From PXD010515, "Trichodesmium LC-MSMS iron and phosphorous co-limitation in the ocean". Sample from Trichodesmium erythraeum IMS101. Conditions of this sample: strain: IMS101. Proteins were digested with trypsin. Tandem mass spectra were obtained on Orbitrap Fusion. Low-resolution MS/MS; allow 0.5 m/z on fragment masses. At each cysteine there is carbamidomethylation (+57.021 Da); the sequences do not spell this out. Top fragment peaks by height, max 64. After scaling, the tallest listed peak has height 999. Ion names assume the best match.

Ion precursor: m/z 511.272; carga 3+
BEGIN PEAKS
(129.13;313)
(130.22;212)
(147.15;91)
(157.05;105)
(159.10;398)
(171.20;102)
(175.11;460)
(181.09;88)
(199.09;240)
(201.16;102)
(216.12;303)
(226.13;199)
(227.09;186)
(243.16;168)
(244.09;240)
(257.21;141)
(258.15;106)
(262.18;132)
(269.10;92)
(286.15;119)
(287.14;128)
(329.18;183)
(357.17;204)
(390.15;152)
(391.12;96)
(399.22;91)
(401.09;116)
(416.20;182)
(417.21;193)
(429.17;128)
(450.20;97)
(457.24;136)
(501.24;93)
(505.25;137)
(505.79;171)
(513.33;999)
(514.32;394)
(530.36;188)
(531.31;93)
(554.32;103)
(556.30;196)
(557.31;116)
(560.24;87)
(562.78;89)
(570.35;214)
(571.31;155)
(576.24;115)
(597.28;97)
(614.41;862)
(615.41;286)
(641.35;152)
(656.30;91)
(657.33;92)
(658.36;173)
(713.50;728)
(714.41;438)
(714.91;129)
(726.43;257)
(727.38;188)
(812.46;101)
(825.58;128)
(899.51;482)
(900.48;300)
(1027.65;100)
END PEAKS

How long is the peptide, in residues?
Number of residues: 12.

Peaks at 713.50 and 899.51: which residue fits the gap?
The distance between the peaks is 186.01, which fits the residue mass of tryptophan (W), 186.08.

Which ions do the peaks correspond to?
y4 (513.33); y5 (614.41); y6 (713.50); y7 (899.51); y1 (175.11); y6 M+1 (714.41); imm W (159.10); a2 (216.12); y7 M+1 (900.48); b2 (244.09); y6++ (357.17); y3 (416.20); y4++ (257.21); y2-NH3 (286.15); y1-H2O (157.05); y8 (1027.65); y7++ (450.20); b8-H2O++ (501.24); y3-NH3 (399.22)

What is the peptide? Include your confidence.
NEFNQWVTPLKR
Conf.: 99%